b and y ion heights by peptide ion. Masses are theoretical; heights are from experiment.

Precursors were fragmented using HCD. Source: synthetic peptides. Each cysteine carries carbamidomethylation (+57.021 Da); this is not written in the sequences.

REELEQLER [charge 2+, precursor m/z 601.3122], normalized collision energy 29
175.119 999 y1
286.151 100 b2
304.162 50 y2
329.164 30 b5(2+)
393.193 40 b6(2+)
415.194 180 b3
417.246 30 y3
528.278 170 b4
545.304 380 y4
657.320 440 b5
674.347 30 y5
785.379 420 b6
787.431 320 y6
898.463 300 b7
916.473 180 y7
1027.505 909 b8
1045.516 390 y8

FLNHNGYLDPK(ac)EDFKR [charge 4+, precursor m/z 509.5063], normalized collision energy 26
175.119 30 y1
225.645 30 y3(2+)
261.160 40 b2
321.175 50 y7(3+)
397.212 10 y9(3+)
423.698 10 b7(2+)
432.732 30 y6(2+)
450.282 30 y3
481.259 999 y7(2+)
537.754 30 b9(2+)
538.772 250 y8(2+)
554.274 40 y13(3+)
565.309 40 y4
592.288 300 y14(3+)
595.314 180 y9(2+)
629.983 180 y15(3+)
671.333 10 b11(2+)
676.846 30 y10(2+)
683.326 30 b6
694.352 100 y5
705.357 50 y11(2+)
762.378 60 y12(2+)
846.389 100 b7
864.457 30 y6
961.510 70 y7

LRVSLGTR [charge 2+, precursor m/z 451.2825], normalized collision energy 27
175.119 490 y1
270.192 240 b2
276.167 10 y2
333.188 120 y3
369.261 50 b3
394.741 160 y7(2+)
446.272 120 y4
456.293 60 b4
533.304 430 y5
569.377 170 b5
626.398 230 b6
632.373 999 y6
727.446 400 b7

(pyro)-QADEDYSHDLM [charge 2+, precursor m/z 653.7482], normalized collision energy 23
150.058 739 y1
183.076 40 b2
263.142 60 y2
298.103 170 b3
427.146 110 b4
505.200 30 y8(2+)
515.228 60 y4
522.681 40 b9(2+)
542.173 240 b5
602.260 250 y5
705.236 40 b6
765.324 230 y6
880.351 240 y7
929.327 30 b8
1009.393 30 y8
1044.354 589 b9
1157.438 999 b10

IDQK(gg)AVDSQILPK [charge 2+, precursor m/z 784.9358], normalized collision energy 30
147.113 80 y1
229.118 60 b2
244.166 999 y2
357.177 70 b3
357.250 270 y3
470.334 40 y4
550.273 20 b9(2+)
598.392 30 y5
599.315 130 b4
606.851 70 y10(2+)
670.352 120 b5
670.880 110 y11(2+)
685.424 140 y6
728.394 130 y12(2+)
769.420 90 b6
800.451 300 y7
884.447 40 b7
899.520 340 y8
970.557 609 y9
1099.538 80 b9
1212.695 200 y10
1325.706 90 b11